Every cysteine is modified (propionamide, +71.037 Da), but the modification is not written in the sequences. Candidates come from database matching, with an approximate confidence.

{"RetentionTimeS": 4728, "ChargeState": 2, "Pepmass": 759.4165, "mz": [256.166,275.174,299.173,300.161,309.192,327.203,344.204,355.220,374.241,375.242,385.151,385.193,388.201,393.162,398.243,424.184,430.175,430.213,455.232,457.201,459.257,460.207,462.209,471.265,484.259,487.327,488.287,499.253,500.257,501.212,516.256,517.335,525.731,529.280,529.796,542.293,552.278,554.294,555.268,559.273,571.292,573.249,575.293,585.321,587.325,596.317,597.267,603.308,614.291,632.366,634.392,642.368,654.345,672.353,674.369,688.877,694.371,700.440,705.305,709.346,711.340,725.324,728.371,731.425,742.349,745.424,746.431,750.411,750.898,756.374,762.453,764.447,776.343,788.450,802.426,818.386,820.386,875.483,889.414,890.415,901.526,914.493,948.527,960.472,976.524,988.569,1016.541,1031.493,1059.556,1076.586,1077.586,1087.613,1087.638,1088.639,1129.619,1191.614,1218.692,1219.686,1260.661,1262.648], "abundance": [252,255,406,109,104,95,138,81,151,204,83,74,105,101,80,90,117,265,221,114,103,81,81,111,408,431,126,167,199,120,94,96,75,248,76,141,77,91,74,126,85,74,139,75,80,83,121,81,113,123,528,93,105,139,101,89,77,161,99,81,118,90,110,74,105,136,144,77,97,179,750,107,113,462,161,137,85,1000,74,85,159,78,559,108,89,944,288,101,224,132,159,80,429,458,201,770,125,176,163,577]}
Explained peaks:
- 275.174: y2
- 374.241: y3
- 487.327: y4
- 634.392: y5
- 762.453: y6
- 948.527: y7
- 1076.586: y8
- 1191.614: y9
- 596.317: y9++
- 1262.648: y10
- 256.166: b3
- 327.203: b4
- 756.374: b7
- 1031.493: b9
- 745.424: y6-NH3
- 1059.556: y8-NH3
- 309.192: b4-H2O
- 552.278: b6-H2O
- 728.371: a7
- 750.411: parent-H2O++
- 750.898: parent-NH3++
- 430.175: int. DQW
- 488.287: int. QFLV
- 501.212: int. ADQW
- 1077.586: y8 13C
Top candidate: AALADQWQFLVQK
Chance of being right: 0.99
Mods: none
Chemical formula: C71H108N18O19
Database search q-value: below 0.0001
Taxon: Homo sapiens
Measured neutral mass: 1516.818 Da

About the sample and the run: The sample analysed here came from Homo sapiens. Proteins were proteolysed with trypsin. The peptides were measured on timsTOF Pro.